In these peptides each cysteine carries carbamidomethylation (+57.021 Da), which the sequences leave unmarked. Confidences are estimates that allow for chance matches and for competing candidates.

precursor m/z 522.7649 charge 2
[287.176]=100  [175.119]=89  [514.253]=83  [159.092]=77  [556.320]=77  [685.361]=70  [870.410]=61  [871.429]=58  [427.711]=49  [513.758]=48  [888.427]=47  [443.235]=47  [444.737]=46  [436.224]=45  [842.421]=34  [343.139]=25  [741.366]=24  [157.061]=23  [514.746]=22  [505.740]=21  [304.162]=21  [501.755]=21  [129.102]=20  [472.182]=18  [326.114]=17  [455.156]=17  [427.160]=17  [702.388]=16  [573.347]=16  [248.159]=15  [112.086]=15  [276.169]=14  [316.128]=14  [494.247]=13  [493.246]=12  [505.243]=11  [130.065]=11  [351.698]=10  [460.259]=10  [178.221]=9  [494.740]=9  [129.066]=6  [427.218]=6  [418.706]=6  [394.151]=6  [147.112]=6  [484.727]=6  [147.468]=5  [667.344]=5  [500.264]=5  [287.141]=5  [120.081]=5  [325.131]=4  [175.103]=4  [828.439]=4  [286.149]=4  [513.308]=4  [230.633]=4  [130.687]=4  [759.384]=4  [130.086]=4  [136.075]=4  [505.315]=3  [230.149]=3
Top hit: (ac)-NWEIRER - 75% / something unlisted - 25%
Assigned peaks:
287.176 y4^2
175.119 y1
514.253 precursor-17^2
159.092 imm. W
556.320 y4-17
685.361 y5-17
870.410 b6
513.758 precursor-18^2
443.235 y3-17
444.737 y6^2
436.224 y6-17^2
343.139 b2
741.366 b5
157.061 b1
304.162 y2
472.182 b3
326.114 b2-17
455.156 b3-17
702.388 y5
573.347 y4
112.086 imm. R-17
316.128 int WE
351.698 y5^2
460.259 y3
129.066 a1
325.131 b2-18
286.149 y2-18

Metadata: Sample conditions: run type: standard; material: synthetic tryptic peptide pool. Which instrument and fragmentation? Orbitrap Fusion ETD and HCD. Sample: chemically synthesised peptides.